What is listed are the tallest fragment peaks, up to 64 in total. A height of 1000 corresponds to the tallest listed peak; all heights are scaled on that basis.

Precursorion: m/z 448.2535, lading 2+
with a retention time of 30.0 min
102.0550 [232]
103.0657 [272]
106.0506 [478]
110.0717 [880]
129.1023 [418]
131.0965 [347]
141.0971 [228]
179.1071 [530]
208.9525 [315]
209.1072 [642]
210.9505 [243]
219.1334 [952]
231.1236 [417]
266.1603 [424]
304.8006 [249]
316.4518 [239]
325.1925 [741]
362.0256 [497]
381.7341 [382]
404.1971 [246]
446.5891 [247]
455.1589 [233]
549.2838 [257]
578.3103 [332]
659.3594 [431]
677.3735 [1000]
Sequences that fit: {"KHTGPGVLS": "98%"}
Mods: none; Monoisotopic mass: 894.4923 Da; Cleavages seen: 4 of 8; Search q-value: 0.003; Source protein: Peptidyl-prolyl cis-trans isomerase (LOC112286378, A0A7I4FBW4); Protein's organism: Physcomitrium patens; Peptide ends: one end was not made by the enzyme
What each peak is: y1 (106.0506); immonium H (110.0717); y2 (219.1334); b2 (266.1603); b6 (578.3103); b7-H2O (659.3594); b7 (677.3735)

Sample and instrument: Source species: Physcomitrium patens. Conditions of this sample: material: protonema; treatment: low light; mixed genotypes: wild type background (plastid roGFP2 sensor line) and gr1 knockout. The peptides result from digestion with trypsin. Spectra were recorded on Q Exactive using HCD fragmentation.